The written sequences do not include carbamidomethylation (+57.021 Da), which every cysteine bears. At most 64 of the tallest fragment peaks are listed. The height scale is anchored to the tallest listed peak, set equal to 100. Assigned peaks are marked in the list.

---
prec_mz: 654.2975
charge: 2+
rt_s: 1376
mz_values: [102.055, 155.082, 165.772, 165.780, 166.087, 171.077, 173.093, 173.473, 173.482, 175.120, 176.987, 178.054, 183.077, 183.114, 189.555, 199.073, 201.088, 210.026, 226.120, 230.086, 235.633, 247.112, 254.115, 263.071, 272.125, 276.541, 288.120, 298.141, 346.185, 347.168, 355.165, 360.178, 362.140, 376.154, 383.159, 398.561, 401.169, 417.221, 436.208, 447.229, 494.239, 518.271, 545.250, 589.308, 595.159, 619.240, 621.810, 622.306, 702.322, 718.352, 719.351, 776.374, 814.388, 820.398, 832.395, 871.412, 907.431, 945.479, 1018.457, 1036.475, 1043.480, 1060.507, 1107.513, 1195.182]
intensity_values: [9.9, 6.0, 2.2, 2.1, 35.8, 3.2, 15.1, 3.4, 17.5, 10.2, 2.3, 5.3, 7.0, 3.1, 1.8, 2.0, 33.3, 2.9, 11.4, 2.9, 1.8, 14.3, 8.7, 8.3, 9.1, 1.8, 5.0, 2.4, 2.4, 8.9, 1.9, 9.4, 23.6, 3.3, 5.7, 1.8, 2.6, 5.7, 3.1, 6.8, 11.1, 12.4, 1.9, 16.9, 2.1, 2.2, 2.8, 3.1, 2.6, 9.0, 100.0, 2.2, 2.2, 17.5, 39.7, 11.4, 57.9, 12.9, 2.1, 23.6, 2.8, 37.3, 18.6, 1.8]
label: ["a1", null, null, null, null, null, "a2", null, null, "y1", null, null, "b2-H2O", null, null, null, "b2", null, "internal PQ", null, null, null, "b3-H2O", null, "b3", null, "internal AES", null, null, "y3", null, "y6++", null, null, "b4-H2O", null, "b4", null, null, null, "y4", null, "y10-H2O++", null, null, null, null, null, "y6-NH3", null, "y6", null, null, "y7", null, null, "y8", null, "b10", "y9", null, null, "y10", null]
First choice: EAAESTPQFGDR - secure, 99%
Mods: none | Chemical formula: C54H82N16O22 | Calculated mass: 1306.5790 Da | Precursor error: +1.1 ppm | Bond coverage: 9 of 11 | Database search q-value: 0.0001 | Protein's organism: Nitratidesulfovibrio vulgaris | Order taken from the database: E1-A2, P7-Q8
Looks chimeric with: VM(ox)DINEATAGNR/2 at m/z 653.81, with b2 247.112, y3 346.185, b3 362.140, y4 417.221, y5 518.271, y6 589.308, y7 718.352, y8 832.395, y9 945.479, y10 1060.507

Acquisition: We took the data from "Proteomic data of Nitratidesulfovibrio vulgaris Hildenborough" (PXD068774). Sample origin: Nitratidesulfovibrio vulgaris str. Hildenborough. Sample conditions: strain: Hildenborough DSM 644; material: whole cell pellet; treatment: no sulfamethoxazole; dose: 0 µM; medium: hydrogen, acetate, sulfate; time: day 31, late stationary phase; extract: tryptic digest of crude extract. Peptides were generated by digestion with trypsin. The instrument was Orbitrap Fusion, and the fragmentation method was HCD.